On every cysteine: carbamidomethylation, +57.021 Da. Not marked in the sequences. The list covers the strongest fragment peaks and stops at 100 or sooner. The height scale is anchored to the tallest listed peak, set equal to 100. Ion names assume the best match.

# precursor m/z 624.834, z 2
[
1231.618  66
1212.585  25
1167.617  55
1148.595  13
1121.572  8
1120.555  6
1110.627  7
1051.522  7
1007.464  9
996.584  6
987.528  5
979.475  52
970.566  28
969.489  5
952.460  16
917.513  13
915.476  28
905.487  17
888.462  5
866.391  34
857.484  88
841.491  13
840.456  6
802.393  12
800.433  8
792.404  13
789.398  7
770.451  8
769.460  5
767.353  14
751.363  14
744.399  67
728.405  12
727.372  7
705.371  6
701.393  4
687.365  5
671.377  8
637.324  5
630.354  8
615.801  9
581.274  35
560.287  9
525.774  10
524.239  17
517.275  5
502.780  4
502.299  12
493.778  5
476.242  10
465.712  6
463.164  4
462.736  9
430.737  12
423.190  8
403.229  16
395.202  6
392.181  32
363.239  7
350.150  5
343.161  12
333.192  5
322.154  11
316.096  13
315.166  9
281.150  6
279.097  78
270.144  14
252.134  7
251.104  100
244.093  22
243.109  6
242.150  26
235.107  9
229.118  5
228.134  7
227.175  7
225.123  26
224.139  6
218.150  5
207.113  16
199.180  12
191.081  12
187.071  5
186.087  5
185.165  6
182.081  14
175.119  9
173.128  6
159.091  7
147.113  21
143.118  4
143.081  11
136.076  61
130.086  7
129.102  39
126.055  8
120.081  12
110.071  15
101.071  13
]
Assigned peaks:
mz,ion
147.113,y1
218.150,y2
403.229,y4
502.299,y5
630.354,y6
744.399,y7
857.484,y8
970.566,y9
279.097,b2
392.181,b3
129.102,y1-H2O
130.086,y1-NH3
727.372,y7-NH3
840.456,y8-NH3
251.104,a2
101.071,Q immonium
136.076,Y immonium
Proposed peptides: {"DYILNQVNAAK": "confident, 99%"}
Explained intensity: 37%; Bonds covered: 8 of 10; Neutral mass: 1247.653 Da; Residues the ladder does not order: D1-Y2, N8-A9

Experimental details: Sample organism: Nicotiana benthamiana. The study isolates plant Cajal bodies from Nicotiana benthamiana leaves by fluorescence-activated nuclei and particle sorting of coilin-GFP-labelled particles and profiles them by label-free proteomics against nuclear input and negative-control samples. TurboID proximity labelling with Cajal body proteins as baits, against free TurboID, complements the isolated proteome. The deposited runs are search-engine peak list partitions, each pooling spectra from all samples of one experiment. Sample details: material: leaf nuclear fractions and isolated Cajal bodies; extract: fluorescence-activated sorted nuclei and particles, crosslink reversed; method: label-free, Orbitrap Exploris 480, top20 HCD; pooled peak list. Cleaved with trypsin. The peak lists were processed by MaxQuant, which moves fragments of known charge to their 1+ m/z.